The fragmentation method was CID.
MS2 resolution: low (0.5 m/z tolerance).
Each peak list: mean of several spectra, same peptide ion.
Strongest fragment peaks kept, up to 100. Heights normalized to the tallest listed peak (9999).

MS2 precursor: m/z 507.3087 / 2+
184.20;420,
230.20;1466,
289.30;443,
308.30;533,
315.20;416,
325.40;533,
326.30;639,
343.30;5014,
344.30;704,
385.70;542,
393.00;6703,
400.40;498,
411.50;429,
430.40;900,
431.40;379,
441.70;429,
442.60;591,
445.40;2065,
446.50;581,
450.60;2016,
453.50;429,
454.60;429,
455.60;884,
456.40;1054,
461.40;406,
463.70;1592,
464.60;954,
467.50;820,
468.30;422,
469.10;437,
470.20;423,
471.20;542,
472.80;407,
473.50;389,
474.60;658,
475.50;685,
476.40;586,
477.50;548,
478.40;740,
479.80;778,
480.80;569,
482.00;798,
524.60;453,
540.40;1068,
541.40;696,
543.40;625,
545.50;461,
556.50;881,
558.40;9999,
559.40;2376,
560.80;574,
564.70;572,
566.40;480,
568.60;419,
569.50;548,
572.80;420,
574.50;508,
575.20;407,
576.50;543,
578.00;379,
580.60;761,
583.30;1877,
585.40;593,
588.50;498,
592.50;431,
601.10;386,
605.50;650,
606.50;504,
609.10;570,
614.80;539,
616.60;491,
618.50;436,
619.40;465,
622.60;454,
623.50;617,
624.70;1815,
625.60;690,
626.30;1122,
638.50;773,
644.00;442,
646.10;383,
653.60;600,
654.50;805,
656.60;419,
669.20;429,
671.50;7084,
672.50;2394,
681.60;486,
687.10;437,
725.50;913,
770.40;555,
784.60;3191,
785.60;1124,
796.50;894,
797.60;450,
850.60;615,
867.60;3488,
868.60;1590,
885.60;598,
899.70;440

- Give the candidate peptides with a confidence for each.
  NDLILRAAK - very high, 99%

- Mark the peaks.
  558.40	y5
671.50	y6
393.00	y7 2+
343.30	b3
867.60	b8
784.60	y7
672.50	y6 isotope
559.40	y5 isotope
445.40	y4
450.60	y8 2+
868.60	b8 isotope
230.20	b2
785.60	y7 isotope
540.40	y5-H2O
456.40	b4
725.50	b6
796.50	b7
654.50	y6-NH3
326.30	b3-NH3
850.60	b8-NH3
446.50	y4 isotope
569.50	b5
797.60	b7 isotope
289.30	y3
899.70	y8
315.20	a3

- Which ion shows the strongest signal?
  m/z 558.40 corresponds to y5, i.e. the last 5 residues (LRAAK), charge 1+.

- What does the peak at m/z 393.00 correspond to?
  m/z 393.00 is y7 2+: the last 7 residues (LILRAAK), charge 2+.

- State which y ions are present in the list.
  y3, y4, y5, y6, y7 and y8.

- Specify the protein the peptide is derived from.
  Uroporphyrinogen decarboxylase (hem12, Q9USJ5), residues 7 to 15.